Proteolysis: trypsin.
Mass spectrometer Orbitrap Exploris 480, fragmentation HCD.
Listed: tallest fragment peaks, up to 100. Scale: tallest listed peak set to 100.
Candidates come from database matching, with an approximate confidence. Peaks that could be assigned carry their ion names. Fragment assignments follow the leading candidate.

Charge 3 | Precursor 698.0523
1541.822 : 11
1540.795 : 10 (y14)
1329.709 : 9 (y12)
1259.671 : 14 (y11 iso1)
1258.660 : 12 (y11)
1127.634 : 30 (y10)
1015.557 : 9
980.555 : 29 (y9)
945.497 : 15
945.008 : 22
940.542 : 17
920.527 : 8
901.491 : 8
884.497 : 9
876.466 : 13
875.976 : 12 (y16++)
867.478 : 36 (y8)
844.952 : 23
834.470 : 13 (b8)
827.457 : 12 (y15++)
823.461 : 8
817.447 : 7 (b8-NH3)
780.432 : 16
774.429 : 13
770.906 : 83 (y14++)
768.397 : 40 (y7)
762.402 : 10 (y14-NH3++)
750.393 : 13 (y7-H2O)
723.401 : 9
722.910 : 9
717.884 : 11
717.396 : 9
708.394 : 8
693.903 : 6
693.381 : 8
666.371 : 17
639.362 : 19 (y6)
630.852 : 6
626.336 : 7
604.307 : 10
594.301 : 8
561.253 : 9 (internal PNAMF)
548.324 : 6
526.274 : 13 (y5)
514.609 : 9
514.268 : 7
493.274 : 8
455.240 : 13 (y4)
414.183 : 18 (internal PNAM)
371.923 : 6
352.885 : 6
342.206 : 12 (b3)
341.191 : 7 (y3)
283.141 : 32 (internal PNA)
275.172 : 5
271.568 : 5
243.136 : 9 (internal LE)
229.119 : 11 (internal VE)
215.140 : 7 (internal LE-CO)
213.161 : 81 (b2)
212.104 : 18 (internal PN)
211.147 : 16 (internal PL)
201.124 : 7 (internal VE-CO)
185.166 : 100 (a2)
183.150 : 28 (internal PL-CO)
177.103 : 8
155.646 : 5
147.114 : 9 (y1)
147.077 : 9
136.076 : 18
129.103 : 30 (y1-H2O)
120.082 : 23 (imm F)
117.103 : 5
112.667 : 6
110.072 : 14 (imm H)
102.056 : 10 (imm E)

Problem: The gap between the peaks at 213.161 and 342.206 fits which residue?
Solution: Subtraction gives 129.045, which matches the residue mass of glutamate (E) (129.043).

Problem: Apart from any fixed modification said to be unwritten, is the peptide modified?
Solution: No.

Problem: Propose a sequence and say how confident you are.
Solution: VLEPLPNAMFLVELANGHK - confident, 99%

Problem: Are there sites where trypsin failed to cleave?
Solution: Zero.